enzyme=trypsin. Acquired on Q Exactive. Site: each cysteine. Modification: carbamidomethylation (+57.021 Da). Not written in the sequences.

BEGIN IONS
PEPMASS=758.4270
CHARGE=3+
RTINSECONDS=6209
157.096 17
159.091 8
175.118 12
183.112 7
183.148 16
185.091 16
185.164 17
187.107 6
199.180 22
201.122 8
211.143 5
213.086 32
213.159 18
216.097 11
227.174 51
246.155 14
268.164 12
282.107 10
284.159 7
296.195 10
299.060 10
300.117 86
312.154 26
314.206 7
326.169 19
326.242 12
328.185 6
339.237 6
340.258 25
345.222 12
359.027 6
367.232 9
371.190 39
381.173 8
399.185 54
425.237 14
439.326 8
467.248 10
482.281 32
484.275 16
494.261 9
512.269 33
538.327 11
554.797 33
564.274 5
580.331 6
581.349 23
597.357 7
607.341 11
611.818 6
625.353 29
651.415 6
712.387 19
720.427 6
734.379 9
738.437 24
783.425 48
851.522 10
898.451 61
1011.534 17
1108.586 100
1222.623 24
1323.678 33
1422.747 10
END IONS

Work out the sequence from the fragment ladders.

Converting the precursor at m/z 758.4270 (3+) to neutral mass gives 2272.259 Da.

y fragments, read from the C-terminus, starting with one water and one proton (19.018):
y1 175.118: +156.100 = R
y2 246.155: +71.037 = A
y3 345.222: +99.067 = V
y4 482.281: +137.059 = H
y5 581.349: +99.068 = V
y6 712.387: +131.038 = M
y7 783.425: +71.038 = A
y8 898.451: +115.026 = D
y9 1011.534: +113.083 = L/I
y10 1108.586: +97.052 = P
y11 1222.623: +114.037 = N
y12 1323.678: +101.055 = T
y13 1422.747: +99.069 = V
How far from the last y ion to MH+? 850.52 = a stretch of undetermined residues

b series | from N-terminus | start H+ (1.007):
b2 185.091: +184.084 = possibly P + S (order not shown)
b3 300.117: +115.026 = D
b4 399.185: +99.068 = V
b5 512.269: +113.084 = L/I
b6 625.353: +113.084 = L/I
b7 738.437: +113.084 = L/I
b8 851.522: +113.085 = L/I

These singly charged ions give only part of the sequence: <184.084>DVLLLLVTNPLDAMVHVAR. I and L are not distinguished.

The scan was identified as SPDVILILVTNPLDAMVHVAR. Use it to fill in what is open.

- SP: calculated 184.085, observed 184.084
The whole peptide comes to 2272.261 Da, against 2272.259 measured.

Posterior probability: 99%
Explained peaks: 175.118 = y1, 246.155 = y2, 345.222 = y3, 482.281 = y4, 581.349 = y5, 712.387 = y6, 783.425 = y7, 898.451 = y8, 1011.534 = y9, 1108.586 = y10, 554.797 = y10^2, 1222.623 = y11, 611.818 = y11^2, 1323.678 = y12, 1422.747 = y13, 185.091 = b2, 300.117 = b3, 399.185 = b4, 512.269 = b5, 625.353 = b6, 738.437 = b7, 851.522 = b8, 282.107 = b3-H2O, 381.173 = b4-H2O, 494.261 = b5-H2O, 607.341 = b6-H2O, 720.427 = b7-H2O, 157.096 = a2, 371.190 = a4, 484.275 = a5, 597.357 = a6, 183.112 = internal VT-H2O, 183.148 = internal PL-CO, 185.164 = internal VI-CO, 199.180 = internal IL-CO, 201.122 = internal VT, 211.143 = internal PL, 213.086 = internal PD, 213.159 = internal VI, 216.097 = internal TN, 227.174 = internal IL, 296.195 = internal LVT-H2O, 312.154 = internal PDV, 314.206 = internal LVT, 326.169 = internal PLD, 326.242 = internal VIL, 328.185 = internal DVI, 340.258 = internal ILI, 425.237 = internal PDVI, 439.326 = internal VILI